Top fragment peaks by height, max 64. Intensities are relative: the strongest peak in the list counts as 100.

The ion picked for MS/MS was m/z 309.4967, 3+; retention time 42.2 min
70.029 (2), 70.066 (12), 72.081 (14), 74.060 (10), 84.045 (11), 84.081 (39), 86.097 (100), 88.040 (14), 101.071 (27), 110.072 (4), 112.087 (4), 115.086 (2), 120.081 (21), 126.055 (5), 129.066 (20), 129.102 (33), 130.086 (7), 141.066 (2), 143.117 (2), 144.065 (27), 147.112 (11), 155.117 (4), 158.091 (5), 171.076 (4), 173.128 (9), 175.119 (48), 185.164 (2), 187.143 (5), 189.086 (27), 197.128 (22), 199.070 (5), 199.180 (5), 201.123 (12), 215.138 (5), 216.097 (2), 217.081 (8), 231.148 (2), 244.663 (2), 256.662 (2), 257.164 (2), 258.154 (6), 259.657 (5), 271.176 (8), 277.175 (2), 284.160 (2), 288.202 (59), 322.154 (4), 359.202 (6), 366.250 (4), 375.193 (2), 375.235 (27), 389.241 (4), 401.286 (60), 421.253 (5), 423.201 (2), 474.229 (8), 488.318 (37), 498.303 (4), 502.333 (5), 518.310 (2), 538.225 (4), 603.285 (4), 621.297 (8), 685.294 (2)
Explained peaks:
175.119 → y_1
322.154 → y_2
423.201 → y_3
538.225 → y_4
685.294 → y_5
158.091 → y_1-NH3
258.154 → y_2-CH4SO
359.202 → y_3-CH4SO
474.229 → y_4-CH4SO
621.297 → y_5-CH4SO
74.060 → Imm-T
84.081 → Imm-K-NH3
86.097 → Imm-L/I
88.040 → Imm-D
112.087 → Imm-R-NH3
120.081 → Imm-F
Leading candidate: LKFDTM[Oxidation]R
Match confidence: very strong
Could also be: -
Precursor error: -0.9 ppm; Matched intensity: 35%; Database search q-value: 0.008; Precursor neutral mass: 925.468 Da; Order not fixed by the main ion series: L1-K2

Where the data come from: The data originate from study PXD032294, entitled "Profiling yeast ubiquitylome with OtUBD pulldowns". The sample material stems from Saccharomyces cerevisiae. Sample details: material: whole cell lysate, affinity pulldown eluate; medium: YPD; time: mid-exponential phase. The proteins had been digested by trypsin. Which instrument? Q Exactive.